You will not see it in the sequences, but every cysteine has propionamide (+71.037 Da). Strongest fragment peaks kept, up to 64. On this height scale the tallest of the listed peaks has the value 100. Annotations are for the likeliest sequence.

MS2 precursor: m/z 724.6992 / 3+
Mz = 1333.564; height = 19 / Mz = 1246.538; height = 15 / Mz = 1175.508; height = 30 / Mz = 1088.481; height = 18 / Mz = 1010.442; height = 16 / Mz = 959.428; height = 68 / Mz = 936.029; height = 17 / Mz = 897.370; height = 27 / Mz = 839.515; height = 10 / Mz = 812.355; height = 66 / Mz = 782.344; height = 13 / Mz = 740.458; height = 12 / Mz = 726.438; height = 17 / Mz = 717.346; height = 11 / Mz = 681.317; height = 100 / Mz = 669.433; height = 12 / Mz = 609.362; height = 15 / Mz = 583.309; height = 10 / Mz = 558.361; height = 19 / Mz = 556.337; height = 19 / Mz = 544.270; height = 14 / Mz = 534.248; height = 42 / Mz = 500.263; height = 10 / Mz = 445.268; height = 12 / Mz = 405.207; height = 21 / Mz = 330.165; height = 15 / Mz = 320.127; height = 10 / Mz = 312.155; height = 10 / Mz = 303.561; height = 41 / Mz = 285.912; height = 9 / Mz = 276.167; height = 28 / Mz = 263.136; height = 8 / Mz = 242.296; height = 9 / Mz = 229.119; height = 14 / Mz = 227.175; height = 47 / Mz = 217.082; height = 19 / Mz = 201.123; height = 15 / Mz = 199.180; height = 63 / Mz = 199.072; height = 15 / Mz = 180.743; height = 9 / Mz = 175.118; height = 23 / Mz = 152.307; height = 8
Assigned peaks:
175.118  y1 +R
276.167  y2 +T
405.207  y3 +E
534.248  y4 +E
681.317  y5 +F
812.355  y6 +M
959.428  y7 +F
1088.481  y8 +E
1175.508  y9 +S
1246.538  y10 +A
1333.564  y11 +S
227.175  b2 +LL
556.337  b5 +ISE
740.458  b7 +IA
839.515  b8 +V
199.180  a2
199.072  internal-SE-H2O
201.123  internal-IS
217.082  internal-SE
312.155  internal-ISE-H2O
330.165  internal-ISE
Likeliest peptide: LLISEIAVSASEFMFEETR - 99%
Share of listed intensity explained: 69%
Cleavages seen: 14 of 18
Protein: Long-chain specific acyl-CoA dehydrogenase, mitochondrial (ACADL, A0AAA9U0U6)
Protein positions: 296-314
Taxon: Bos taurus
Measured neutral mass: 2171.076 Da

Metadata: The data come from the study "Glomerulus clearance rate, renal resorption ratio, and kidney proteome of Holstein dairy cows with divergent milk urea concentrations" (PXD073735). Organism: Bos taurus. Sample details: strain: German Holstein; material: kidney cortex and medulla; medium: total mixed ration, 15% crude protein. Proteolytic enzyme: trypsin. Spectrometer: Q Exactive HF.